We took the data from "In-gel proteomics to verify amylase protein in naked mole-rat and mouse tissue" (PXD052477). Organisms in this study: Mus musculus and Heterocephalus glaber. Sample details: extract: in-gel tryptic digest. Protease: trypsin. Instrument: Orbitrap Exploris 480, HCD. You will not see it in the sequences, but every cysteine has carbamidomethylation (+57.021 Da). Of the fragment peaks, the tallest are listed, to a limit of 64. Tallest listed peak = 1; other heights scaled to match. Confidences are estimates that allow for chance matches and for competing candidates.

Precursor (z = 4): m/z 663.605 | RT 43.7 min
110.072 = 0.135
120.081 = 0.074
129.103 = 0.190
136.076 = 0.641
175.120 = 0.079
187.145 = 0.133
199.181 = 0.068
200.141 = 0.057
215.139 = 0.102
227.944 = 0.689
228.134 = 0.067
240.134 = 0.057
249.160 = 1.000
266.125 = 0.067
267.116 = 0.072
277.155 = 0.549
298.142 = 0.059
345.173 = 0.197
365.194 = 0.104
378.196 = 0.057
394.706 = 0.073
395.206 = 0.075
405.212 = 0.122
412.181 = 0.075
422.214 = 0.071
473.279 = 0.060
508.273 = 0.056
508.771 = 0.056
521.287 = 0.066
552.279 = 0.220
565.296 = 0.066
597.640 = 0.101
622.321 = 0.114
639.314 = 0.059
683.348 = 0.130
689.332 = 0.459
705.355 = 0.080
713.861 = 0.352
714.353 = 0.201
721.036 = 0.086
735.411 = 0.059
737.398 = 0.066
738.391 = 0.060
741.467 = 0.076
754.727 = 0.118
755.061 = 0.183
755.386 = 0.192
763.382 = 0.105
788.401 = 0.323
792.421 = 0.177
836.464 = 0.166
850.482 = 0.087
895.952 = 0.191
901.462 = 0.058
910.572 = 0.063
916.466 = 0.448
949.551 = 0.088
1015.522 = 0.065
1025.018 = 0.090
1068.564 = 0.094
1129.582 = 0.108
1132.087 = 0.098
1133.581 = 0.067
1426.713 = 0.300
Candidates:
  IYITLTGVHQVPAENVQVHFTER [near certain, 99%]
PTMs: none | Bonds covered: 15 of 22 | Source protein: Calcyclin-binding protein (CACYBP, A0A0N8ESL5) | Location: 91-113 | Taxon: Heterocephalus glaber | Observed mass: 2650.391 Da
Ions assigned:
175.120	y1 +R
405.212	y3 +TE
552.279	y4 +F
689.332	y5 +H
345.173	y5++
788.401	y6 +V
394.706	y6++
916.466	y7 +Q
1015.522	y8 +V
508.273	y8++
1129.582	y9 +N
565.296	y9++
1426.713	y12 +PAE
713.861	y12++
763.382	y13++ +V
895.952	y15++ +HQ
597.640	y15+++
683.348	y18+++ +TGV
721.036	y19+++ +L
754.727	y20+++ +T
792.421	y21+++ +I
277.155	b2 +IY
705.355	y12-NH3++
473.279	b4-H2O
249.160	a2
187.145	int(IT-CO)
200.141	int(QV-CO)
215.139	int(IT)
228.134	int(QV)
266.125	int(HQ)
298.142	int(PAE)
365.194	int(VHQ)
395.206	int(TGVH)
412.181	int(PAEN)
422.214	int(GVHQ)
639.314	int(PAENVQ)
110.072	imm H
120.081	imm F
136.076	imm Y
508.771	y8++ 13C
755.061	y20+++ 13C